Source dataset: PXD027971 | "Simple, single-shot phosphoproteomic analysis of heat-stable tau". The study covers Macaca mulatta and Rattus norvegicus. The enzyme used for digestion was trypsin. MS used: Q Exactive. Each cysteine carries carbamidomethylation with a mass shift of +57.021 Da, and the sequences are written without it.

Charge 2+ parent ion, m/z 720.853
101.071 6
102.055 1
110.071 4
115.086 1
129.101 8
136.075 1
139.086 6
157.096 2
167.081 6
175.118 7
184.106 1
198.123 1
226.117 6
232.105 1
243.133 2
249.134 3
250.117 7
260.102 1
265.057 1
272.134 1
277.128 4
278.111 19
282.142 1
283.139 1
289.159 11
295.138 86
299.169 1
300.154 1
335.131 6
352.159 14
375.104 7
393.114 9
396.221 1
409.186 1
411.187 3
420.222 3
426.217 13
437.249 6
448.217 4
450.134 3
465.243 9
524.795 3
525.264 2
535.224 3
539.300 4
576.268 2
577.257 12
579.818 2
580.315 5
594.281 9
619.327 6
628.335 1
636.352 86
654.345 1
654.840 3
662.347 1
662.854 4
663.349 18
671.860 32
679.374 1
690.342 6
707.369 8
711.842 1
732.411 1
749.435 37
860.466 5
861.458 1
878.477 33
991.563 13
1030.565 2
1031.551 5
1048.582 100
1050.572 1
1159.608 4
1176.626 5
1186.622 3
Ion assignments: 175.118 is y1, 289.159 is y2, 426.217 is y3, 539.300 is y4, 636.352 is y5, 749.435 is y6, 878.477 is y7, 991.563 is y8, 1048.582 is y9, 524.795 is y9(2+), 265.057 is b2, 393.114 is b3, 450.134 is b4, 272.134 is y2-NH3, 409.186 is y3-NH3, 619.327 is y5-NH3, 732.411 is y6-NH3, 860.466 is y7-H2O, 861.458 is y7-NH3, 1030.565 is y9-H2O, 1031.551 is y9-NH3, 1159.608 is y10-NH3, 579.818 is y10-H2O(2+), 580.315 is y10-NH3(2+), 167.081 is b2-H3PO4, 295.138 is b3-H3PO4, 375.104 is b3-H2O, 352.159 is b4-H3PO4, 465.243 is b5-H3PO4, 594.281 is b6-H3PO4, 707.369 is b7-H3PO4, 671.860 is precursor-H3PO4(2+), 711.842 is precursor-H2O(2+), 198.123 is internal-PQ-CO, 226.117 is internal-PQ, 243.133 is internal-LE, 282.142 is internal-GLE-H2O, 283.139 is internal-PQG, 299.169 is internal-QGL, 300.154 is internal-GLE, 396.221 is internal-PQGL, 525.264 is internal-PQGLE, 101.071 is imm(Q), 102.055 is imm(E), 110.071 is imm(H)
Call: S[Phospho]PQGLELPLHNR
Estimated confidence: high, 99%
Modified residues: phosphorylation on S1
Chemical formula: C59H98N19O21P
Backbone bonds with an ion: 10 of 11
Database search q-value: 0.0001
Neutral mass: 1439.691 Da
Residues the ladder does not order: S1-P2